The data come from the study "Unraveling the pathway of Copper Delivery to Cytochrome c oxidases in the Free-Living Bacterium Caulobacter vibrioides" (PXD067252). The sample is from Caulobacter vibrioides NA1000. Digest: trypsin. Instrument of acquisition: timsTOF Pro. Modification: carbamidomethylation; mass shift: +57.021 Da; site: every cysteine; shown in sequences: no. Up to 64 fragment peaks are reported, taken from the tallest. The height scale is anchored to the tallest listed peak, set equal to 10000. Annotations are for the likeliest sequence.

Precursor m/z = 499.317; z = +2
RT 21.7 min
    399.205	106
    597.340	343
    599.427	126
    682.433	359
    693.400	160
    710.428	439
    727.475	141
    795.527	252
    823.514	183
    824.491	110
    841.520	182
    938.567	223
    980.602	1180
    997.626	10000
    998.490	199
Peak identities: y5 = 599.427, y6 = 727.475, y7 = 841.520, b3 = 399.205, b5 = 597.340, b6 = 710.428, b7 = 823.514, y7-NH3 = 824.491, b6-NH3 = 693.400, a6 = 682.433, prec = 997.626
Candidate: RNQVVIIR
How sure: very likely
Lower-ranked matches: none
Mods: none; Bond coverage: 6 of 7; Protein: Polysaccharide secretin protein hfsD (hfsD, A0A0H3C9A5); Neutral mass: 996.619 Da; Order taken from the database: none